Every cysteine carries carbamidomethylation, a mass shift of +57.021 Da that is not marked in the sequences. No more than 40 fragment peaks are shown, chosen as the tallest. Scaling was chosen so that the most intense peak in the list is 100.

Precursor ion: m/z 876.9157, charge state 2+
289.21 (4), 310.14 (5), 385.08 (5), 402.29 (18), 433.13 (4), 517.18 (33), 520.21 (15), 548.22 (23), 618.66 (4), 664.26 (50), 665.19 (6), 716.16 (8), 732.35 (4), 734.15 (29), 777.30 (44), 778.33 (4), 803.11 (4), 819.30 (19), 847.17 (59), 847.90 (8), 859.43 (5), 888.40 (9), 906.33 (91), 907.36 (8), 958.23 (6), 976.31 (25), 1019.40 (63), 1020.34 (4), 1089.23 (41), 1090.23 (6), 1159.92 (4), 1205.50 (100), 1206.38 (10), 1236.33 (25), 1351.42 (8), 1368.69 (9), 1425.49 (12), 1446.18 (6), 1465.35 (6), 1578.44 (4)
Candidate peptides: {"DPDGYWIEIFDLNR": 0.99}
PTMs: none | Share of listed intensity explained: 94% | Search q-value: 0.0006 | Observed mass: 1751.817 Da | Order not shown by the fragments: P2-D3
Peak labels:
289.21 y2
402.29 y3
517.18 y4
664.26 y5
777.30 y6
906.33 y7
1019.40 y8
1205.50 y9
1368.69 y10
1425.49 y11
819.30 y13^2+
548.22 b5
734.15 b6
847.17 b7
976.31 b8
1089.23 b9
1236.33 b10
1351.42 b11
1578.44 b13
888.40 y7-H2O
310.14 b3-H2O
716.16 b6-H2O
958.23 b8-H2O
520.21 a5
665.19 y5 M+1
778.33 y6 M+1
907.36 y7 M+1
1020.34 y8 M+1
1090.23 b9 M+1
1206.38 y9 M+1

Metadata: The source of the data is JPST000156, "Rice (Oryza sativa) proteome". The sample was taken from Oryza sativa. The sample: material: undifferentiated cultured cells; extract: tryptic digest. The sample was digested using trypsin. MS used: LTQ Orbitrap. The fragment scans are low resolution (about ±0.5 m/z).